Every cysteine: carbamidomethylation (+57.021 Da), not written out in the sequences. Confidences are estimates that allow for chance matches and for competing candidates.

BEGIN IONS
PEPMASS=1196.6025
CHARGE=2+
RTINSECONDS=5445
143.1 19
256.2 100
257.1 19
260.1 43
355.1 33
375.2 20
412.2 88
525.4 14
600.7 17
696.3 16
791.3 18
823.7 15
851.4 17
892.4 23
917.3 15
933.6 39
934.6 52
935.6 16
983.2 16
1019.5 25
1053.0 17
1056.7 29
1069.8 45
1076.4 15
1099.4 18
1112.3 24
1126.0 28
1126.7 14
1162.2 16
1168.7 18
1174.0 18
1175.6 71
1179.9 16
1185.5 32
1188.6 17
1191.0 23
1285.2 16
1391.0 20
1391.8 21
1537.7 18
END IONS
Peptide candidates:
#1 [+43.0058]-VIVGISGGEFGVQCHVTAYDLK - tentative, 40%
Peak annotations: y2 260.1, y3 375.2, y12^2 696.3, y13 1537.7, y17^2 934.6, y19^2 1019.5, y21^2 1126.0, b1 143.1, b2 256.2, b3 355.1, b4 412.2, b5 525.4, b17^2 892.4, y7-H2O 791.3, prec-NH3^2 1188.6

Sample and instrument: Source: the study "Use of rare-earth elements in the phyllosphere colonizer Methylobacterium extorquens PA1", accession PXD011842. Sample organism: Methylorubrum extorquens PA1. Recorded for this sample: strain: PA1; material: bacterial cells; setting: in planta (Arabidopsis thaliana phyllosphere). The proteins had been digested by trypsin. The measurements used Orbitrap Fusion as the mass spectrometer and HCD for fragmentation. Fragments were measured at unit resolution, so match them within 0.5 m/z.